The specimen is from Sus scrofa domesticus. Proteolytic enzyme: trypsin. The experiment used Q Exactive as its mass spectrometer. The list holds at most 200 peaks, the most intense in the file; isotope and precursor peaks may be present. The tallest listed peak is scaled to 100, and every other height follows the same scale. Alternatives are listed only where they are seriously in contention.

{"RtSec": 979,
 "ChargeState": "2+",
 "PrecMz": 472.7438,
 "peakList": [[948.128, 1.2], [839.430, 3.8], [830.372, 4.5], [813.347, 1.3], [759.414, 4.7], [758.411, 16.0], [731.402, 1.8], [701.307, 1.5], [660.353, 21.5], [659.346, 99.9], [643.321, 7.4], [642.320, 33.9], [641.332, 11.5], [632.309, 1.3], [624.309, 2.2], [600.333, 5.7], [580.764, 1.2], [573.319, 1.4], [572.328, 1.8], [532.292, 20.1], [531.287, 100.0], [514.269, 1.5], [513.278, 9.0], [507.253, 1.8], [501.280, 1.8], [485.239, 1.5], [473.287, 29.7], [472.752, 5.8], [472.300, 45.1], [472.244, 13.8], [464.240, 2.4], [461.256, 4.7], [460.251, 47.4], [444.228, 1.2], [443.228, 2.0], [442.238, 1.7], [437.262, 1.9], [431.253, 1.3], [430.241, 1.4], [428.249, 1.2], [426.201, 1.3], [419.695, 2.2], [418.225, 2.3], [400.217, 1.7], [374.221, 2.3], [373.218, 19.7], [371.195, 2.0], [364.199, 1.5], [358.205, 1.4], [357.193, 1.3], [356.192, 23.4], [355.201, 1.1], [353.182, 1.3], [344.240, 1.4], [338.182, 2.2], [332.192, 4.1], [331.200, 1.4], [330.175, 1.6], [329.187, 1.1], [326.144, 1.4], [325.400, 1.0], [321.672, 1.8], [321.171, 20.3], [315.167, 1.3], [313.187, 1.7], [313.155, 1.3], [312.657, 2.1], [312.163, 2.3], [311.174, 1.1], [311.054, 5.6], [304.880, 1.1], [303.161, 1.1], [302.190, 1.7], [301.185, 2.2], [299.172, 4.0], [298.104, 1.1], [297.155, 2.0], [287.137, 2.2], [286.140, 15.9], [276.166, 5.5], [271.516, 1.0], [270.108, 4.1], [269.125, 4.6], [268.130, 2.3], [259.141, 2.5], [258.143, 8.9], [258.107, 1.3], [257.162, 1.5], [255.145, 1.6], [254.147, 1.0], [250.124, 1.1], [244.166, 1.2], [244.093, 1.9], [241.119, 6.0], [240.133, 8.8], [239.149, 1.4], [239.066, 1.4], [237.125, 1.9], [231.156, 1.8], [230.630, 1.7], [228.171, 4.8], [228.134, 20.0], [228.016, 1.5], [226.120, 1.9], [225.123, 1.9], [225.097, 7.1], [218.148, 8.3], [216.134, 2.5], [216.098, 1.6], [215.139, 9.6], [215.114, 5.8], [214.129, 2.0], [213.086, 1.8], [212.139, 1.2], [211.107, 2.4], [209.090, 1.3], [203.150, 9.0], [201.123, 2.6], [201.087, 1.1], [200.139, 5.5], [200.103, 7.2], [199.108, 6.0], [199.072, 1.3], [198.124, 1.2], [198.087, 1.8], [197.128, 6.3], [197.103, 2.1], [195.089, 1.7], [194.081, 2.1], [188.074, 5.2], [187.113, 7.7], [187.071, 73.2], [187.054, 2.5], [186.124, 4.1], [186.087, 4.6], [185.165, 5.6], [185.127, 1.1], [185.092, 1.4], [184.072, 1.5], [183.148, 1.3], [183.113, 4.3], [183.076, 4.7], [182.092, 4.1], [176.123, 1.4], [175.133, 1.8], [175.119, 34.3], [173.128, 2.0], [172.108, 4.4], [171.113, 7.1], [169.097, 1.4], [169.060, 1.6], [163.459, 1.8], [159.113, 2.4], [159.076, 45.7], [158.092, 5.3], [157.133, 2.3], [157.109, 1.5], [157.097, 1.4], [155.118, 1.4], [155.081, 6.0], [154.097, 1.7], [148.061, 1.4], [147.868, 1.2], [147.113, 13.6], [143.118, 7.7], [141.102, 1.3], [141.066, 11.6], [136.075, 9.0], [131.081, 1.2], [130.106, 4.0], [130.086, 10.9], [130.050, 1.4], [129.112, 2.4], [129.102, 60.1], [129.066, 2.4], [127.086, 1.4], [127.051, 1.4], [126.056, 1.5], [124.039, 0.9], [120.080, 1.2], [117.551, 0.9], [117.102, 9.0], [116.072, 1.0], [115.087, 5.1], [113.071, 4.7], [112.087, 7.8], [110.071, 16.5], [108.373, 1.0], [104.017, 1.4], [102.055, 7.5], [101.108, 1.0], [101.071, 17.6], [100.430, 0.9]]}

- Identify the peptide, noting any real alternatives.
  DAVQASPTR, probability 99%

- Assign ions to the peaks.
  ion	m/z
y1 +R	175.119
y2 +T	276.166
y3 +P	373.218
y4 +S	460.251
y4 2+	230.630
y5 +A	531.287
y6 +Q	659.346
y6 2+	330.175
y7 +V	758.411
b2 +DA	187.071
b3 +V	286.140
b5 +QA	485.239
y1-H2O	157.109
y1-NH3	158.092
y2-NH3	259.141
y3-NH3	356.192
y4-H2O	442.238
y4-NH3	443.228
y5-H2O	513.278
y6-H2O	641.332
y6-NH3	642.320
y6-H2O 2+	321.171
y7-NH3 2+	371.195
b2-H2O	169.060
b3-H2O	268.130
a2	159.076
a3	258.143
int AV-CO	143.118
int SP-CO	157.097
int AV	171.113
int QA-CO	172.108
int SP	185.092
int PT	199.108
int QA	200.103
int VQ-CO	200.139
int VQ	228.134
int QAS-H2O	269.125
int QAS	287.137
int AVQ	299.172
imm. Q	101.071
imm. R-NH3	112.087
imm. R	129.112
y1 M+1	176.123
b2 M+1	188.074
y6-H2O 2+ M+1	321.672
y3-NH3 M+1	357.193
y3 M+1	374.221
y4-NH3 M+1	444.228
y4 M+1	461.256
y5 M+1	532.292
y6-NH3 M+1	643.321
y6 M+1	660.353
y7 M+1	759.414

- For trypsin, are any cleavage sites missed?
  No missed sites.

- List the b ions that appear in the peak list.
  b2, b3 and b5.